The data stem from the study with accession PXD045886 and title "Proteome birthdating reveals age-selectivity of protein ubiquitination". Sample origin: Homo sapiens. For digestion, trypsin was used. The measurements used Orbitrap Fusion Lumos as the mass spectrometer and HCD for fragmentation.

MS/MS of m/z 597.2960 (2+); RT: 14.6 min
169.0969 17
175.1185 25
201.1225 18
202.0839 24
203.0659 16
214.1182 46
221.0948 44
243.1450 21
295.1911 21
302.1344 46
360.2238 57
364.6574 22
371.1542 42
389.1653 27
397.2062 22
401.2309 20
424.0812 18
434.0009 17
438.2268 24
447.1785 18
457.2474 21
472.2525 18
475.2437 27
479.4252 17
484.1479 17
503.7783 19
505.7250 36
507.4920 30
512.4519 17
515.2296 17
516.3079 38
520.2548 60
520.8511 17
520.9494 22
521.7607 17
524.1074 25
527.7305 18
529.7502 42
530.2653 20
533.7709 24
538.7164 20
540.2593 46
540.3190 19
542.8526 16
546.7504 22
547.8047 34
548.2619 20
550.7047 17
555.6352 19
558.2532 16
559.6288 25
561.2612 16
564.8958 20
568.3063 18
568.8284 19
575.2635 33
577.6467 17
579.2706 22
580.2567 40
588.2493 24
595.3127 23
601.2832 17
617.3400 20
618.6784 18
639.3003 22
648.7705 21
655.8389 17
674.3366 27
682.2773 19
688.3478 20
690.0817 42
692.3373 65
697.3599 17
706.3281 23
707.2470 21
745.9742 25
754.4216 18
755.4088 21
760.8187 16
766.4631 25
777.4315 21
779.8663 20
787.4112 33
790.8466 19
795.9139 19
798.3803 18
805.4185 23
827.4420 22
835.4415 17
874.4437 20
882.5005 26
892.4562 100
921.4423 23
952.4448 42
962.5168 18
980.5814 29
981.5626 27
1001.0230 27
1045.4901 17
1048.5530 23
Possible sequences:
1. SDVSLTAC(cam)K(gg)V (very strong)
PTMs: carbamidomethylation on C8 and a diglycine remnant of ubiquitin on K9
Formula: C48H84N14O19S
Precursor error: +1.4 ppm
Matched intensity: 23%
Bonds covered: 6 of 9
Peptide ends: one end was not made by the enzyme
Explained peaks: {"892.4562": "y7", "692.3373": "y5", "520.2548": "y3", "360.2238": "y2", "302.1344": "b3", "371.1542": "b4-H2O", "529.7502": "b9-H2O++", "787.4112": "y6-H2O", "575.2635": "internal-TAC(cam)K(gg)", "674.3366": "b7", "389.1653": "b4", "805.4185": "y6", "874.4437": "y7-H2O", "203.0659": "b2"}